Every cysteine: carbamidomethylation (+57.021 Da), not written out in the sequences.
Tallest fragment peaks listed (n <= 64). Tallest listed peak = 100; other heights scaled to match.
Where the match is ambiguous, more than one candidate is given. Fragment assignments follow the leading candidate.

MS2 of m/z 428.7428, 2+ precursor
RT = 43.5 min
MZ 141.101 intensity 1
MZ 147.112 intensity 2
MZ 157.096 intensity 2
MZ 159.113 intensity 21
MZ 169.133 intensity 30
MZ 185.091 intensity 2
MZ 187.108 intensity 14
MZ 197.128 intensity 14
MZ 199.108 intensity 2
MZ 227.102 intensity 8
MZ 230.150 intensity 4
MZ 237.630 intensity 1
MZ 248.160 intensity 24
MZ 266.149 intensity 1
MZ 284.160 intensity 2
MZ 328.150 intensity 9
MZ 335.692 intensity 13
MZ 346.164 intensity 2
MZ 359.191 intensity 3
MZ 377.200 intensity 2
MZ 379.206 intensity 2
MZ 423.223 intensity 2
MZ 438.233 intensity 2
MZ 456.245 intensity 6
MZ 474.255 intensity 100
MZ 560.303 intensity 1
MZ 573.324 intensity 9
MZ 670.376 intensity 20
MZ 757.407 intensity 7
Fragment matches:
147.112: y1
248.160: y2
377.200: y3
474.255: y4
237.630: y4²⁺
573.324: y5
670.376: y6
335.692: y6²⁺
757.407: y7
379.206: y7²⁺
187.108: b2
284.160: b3
230.150: y2-H2O
359.191: y3-H2O
456.245: y4-H2O
266.149: b3-H2O
159.113: a2
157.096: internal SP-CO
169.133: internal PV-CO
185.091: internal SP
197.128: internal PV
199.108: internal PE-CO
227.102: internal PE
328.150: internal PET
423.223: internal PVPE
Top hit: VSPVPETK
Confidence in the match: near certain, 99%
PTMs: none; Elemental formula: C38H65N9O13; Calculated monoisotopic mass: 855.4702 Da; Precursor mass error: +1.0 ppm

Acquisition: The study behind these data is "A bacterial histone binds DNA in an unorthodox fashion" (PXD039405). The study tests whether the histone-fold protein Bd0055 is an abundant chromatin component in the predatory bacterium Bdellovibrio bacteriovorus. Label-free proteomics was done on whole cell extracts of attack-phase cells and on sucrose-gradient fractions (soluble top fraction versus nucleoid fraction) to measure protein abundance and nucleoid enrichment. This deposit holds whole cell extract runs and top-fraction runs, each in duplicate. Conditions of this sample: organism: Bdellovibrio bacteriovorus; material: cells; extract: whole cell extract; method: Q Exactive, HCD, 120 min gradient. Proteins were cut into peptides with trypsin. MS2 fragmentation method: HCD.